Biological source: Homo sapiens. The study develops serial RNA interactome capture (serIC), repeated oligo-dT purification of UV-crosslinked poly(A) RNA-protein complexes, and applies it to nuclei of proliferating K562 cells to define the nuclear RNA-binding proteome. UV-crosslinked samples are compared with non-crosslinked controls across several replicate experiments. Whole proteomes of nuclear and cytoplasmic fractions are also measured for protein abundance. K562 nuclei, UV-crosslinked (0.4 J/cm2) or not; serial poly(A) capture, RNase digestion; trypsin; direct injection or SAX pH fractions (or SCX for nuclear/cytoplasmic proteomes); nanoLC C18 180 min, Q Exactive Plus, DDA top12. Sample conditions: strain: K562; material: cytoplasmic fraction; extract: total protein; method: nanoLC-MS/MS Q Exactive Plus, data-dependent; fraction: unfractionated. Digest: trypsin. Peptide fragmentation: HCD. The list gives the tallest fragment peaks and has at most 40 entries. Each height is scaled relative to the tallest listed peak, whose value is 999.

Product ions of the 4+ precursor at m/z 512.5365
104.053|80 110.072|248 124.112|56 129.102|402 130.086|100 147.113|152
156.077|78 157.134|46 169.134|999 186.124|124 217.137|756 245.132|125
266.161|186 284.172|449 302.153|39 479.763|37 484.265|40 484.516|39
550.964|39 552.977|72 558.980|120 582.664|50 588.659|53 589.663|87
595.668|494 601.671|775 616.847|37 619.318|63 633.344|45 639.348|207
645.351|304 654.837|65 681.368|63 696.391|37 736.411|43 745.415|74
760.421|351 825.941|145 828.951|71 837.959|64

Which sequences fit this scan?
LMGAGKKEHTGRLVIGDHK, firm

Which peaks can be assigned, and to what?
| m/z | ion |
|---|---|
| 147.113 | y1 +K |
| 284.172 | y2 +H |
| 616.847 | y11++ |
| 681.368 | y12++ +E |
| 745.415 | y13++ +K |
| 558.980 | y15+++ +GK |
| 582.664 | y16+++ +A |
| 601.671 | y17+++ +G |
| 645.351 | y18+++ +M |
| 484.265 | y18++++ |
| 245.132 | b2 +LM |
| 302.153 | b3 +G |
| 588.659 | b17+++ |
| 129.102 | y1-H2O |
| 130.086 | y1-NH3 |
| 266.161 | y2-H2O |
| 736.411 | y13-H2O++ |
| 217.137 | a2 |
| 186.124 | int. GK |
| 104.053 | immonium M |
| 110.072 | immonium H |
| 484.516 | y18++++ isotope |